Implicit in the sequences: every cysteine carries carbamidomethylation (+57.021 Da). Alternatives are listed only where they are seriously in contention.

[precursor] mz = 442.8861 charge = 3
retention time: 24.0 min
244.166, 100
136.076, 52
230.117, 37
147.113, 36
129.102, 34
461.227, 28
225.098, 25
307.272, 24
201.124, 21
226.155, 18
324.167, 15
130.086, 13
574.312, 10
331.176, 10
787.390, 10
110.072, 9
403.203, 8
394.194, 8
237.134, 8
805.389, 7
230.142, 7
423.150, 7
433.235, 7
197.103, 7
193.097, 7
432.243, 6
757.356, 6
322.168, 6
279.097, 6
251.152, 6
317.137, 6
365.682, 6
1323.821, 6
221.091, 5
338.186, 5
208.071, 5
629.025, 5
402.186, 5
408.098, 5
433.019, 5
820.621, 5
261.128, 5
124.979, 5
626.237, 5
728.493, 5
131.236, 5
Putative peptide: SHVHLSSGYDPK
Estimated probability: 0.99
Elemental formula: C58H87N17O19
Monoisotopic mass: 1325.6364 Da
Precursor error: +0.0 ppm
Backbone bonds with an ion: 8 of 11
Peak labels:
147.113	y1
244.166	y2
225.098	b2
324.167	b3
461.227	b4
574.312	b5
331.176	b6^2
805.389	b8
403.203	b8^2
129.102	y1-H2O
130.086	y1-NH3
226.155	y2-H2O
322.168	b6-H2O^2
365.682	b7-H2O^2
787.390	b8-H2O
394.194	b8-H2O^2
197.103	a2
193.097	int GY-CO
201.124	int LS
221.091	int GY
237.134	int HV
251.152	int HL
279.097	int YD
338.186	int HLS
423.150	int SGYD
110.072	Imm-H
136.076	Imm-Y

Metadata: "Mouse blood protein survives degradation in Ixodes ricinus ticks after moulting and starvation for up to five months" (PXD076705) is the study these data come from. Sampled organism(s): Ixodes ricinus. Pooled ticks were crushed in PBS with protease inhibitor, then reduced, alkylated and cleaned by SP3. Trypsin/Lys-C digest; nano C18 LC with a 66 min gradient; Q Exactive data-dependent acquisition, top 12. Digestion protease: trypsin. How were the spectra acquired? On Q Exactive HF, using HCD.